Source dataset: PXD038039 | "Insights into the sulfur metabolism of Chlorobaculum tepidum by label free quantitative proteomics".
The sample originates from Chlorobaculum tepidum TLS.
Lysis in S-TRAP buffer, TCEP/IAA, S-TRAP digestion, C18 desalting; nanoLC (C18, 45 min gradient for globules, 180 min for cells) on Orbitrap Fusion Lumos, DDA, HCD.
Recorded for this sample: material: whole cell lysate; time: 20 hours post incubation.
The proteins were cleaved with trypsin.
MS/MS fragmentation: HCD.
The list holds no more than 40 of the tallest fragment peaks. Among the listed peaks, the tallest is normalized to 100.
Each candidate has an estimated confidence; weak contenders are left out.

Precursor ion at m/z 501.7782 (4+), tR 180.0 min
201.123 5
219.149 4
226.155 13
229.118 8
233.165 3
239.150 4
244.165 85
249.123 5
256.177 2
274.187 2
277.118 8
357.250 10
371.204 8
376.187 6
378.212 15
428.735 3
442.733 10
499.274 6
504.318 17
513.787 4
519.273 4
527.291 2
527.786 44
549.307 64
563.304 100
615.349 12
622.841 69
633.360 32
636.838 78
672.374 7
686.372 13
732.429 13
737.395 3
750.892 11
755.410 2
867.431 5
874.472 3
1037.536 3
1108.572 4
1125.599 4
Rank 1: VRDIRDELGAFVEFLPK
Match confidence: 0.99
Other candidates: nothing close
Modified residues: none
Explained intensity: 76%
Backbone bonds with an ion: 12 of 16
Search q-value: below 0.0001
Protein: Polyribonucleotide nucleotidyltransferase (pnp, Q8KBY3)
Residues: 646-662
Neutral mass: 2003.084 Da
Order taken from the database: V1-R2, I4-D6, P16-K17
What each peak is:
* 244.17 = y2
* 357.25 = y3
* 504.32 = y4
* 633.36 = y5
* 732.43 = y6
* 256.18 = b2
* 371.20 = b3
* 755.41 = b6
* 378.21 = b6^2+
* 442.73 = b7^2+
* 499.27 = b8^2+
* 527.79 = b9^2+
* 1125.60 = b10
* 563.30 = b10^2+
* 636.84 = b11^2+
* 686.37 = b12^2+
* 750.89 = b13^2+
* 226.16 = y2-H2O
* 615.35 = y5-H2O
* 239.15 = b2-NH3
* 867.43 = b7-NH3
* 1037.54 = b9-NH3
* 519.27 = b9-NH3^2+
* 1108.57 = b10-NH3
* 201.12 = internal-DI-CO
* 229.12 = internal-DI
* 249.12 = internal-EF-CO
* 277.12 = internal-EF
* 376.19 = internal-FVE